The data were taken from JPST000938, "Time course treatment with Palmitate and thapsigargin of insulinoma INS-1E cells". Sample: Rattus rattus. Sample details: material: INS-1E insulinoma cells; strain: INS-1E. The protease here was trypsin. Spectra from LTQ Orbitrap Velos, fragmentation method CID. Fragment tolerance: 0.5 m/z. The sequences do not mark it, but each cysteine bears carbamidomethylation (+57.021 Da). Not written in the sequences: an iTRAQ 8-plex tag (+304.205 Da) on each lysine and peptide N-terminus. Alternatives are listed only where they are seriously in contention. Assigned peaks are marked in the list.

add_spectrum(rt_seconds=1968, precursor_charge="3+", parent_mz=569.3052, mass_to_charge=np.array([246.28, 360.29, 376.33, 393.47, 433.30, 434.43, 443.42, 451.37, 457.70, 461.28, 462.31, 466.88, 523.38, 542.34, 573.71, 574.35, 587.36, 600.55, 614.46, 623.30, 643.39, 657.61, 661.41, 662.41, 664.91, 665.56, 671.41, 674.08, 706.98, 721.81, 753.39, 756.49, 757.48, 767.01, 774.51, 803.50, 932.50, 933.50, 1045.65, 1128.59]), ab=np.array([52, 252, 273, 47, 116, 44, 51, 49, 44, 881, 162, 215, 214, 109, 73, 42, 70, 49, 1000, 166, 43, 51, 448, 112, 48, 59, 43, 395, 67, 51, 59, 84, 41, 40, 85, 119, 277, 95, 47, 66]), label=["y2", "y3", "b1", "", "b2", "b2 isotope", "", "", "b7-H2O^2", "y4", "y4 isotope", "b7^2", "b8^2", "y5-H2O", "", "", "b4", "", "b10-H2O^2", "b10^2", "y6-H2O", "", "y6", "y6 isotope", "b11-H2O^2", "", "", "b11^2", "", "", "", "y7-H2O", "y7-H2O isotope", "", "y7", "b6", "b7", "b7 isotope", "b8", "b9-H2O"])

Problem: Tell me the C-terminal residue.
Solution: Arginine, i.e. R.

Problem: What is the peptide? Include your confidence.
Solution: AGPGSEELTVTNAR (prob. 99%)

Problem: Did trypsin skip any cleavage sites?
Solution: None present.

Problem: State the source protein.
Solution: Kinesin-like protein KIFC1 (Kifc1, Q5XI63, Rattus norvegicus), residues 510 to 523 (shared; other genes: 1).